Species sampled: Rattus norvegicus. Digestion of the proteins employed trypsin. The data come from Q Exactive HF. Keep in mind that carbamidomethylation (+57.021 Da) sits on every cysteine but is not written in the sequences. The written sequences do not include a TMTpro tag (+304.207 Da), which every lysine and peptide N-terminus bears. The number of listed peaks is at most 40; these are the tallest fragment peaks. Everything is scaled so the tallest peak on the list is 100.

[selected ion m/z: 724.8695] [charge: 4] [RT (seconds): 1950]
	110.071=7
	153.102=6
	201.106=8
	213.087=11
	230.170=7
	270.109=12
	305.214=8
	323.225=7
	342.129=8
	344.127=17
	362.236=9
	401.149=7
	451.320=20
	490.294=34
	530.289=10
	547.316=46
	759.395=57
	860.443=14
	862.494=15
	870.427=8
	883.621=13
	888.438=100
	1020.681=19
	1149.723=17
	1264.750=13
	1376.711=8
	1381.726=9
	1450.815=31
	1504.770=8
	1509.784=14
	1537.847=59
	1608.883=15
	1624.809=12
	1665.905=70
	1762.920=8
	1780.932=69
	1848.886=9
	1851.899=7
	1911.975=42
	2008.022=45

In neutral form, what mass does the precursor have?
(m/z − 1.00728) × 4 = 2895.449 Da.

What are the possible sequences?
GQGPDEPMDGASGEN[+0.9840]EHKK
Assignment confidence: near certain

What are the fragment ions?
{"110.071": "imm(H)", "213.087": "internal PD", "270.109": "internal GPD", "305.214": "intact tag", "342.129": "internal PDE", "344.127": "internal PMD", "362.236": "b1", "401.149": "internal PMDG", "451.320": "y1", "490.294": "b2", "530.289": "b3-17", "547.316": "b3", "759.395": "b5", "860.443": "a6", "870.427": "b6-18", "883.621": "y2", "888.438": "b6", "1020.681": "y3", "1149.723": "y4", "1264.750": "y5", "1450.815": "y7", "1537.847": "y8", "1608.883": "y9", "1665.905": "y10", "1762.920": "y11-18", "1780.932": "y11", "1911.975": "y12"}

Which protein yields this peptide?
Inositol 1,4,5-trisphosphate-gated calcium channel ITPR1 (Itpr1, P29994), residues 1136 to 1154.

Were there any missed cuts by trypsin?
The chain stayed uncut after K18, which makes 1.

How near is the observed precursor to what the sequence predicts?
Computed m/z 724.8695, giving 0.0 ppm error.

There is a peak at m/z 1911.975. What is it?
m/z: 1911.975 | Ion: y12 | Description: the last 12 residues (MDGASGENEHKK), charge 1+